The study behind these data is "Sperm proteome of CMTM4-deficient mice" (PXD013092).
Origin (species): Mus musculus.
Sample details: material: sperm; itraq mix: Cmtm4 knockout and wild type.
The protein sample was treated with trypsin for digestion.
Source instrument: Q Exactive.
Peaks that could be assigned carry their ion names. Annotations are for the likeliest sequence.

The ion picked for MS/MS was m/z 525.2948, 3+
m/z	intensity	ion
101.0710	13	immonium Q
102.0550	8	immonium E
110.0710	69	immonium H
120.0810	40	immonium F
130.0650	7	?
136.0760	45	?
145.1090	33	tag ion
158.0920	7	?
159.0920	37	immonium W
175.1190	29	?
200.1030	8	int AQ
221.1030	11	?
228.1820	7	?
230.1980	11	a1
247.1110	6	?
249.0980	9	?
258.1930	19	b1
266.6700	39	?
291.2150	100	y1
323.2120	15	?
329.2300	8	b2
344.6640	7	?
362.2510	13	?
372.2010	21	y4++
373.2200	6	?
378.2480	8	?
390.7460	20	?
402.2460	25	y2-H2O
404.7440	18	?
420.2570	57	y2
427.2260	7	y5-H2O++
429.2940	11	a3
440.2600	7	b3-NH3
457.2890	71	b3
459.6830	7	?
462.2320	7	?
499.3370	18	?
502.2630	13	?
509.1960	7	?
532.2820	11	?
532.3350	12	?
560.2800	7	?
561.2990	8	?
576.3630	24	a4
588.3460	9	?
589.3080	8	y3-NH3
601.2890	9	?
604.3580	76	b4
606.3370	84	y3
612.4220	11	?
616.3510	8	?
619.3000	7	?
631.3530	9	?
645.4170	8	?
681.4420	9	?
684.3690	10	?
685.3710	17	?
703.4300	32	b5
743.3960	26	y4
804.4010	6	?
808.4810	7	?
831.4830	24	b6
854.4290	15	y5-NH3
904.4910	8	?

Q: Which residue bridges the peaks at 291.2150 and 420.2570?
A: Gap: 129.0420 | Match: glutamate (E) | Residue mass: 129.0426

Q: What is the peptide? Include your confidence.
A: {"(+144.10)-LAQFVQHWEK(+144.10)": 0.99}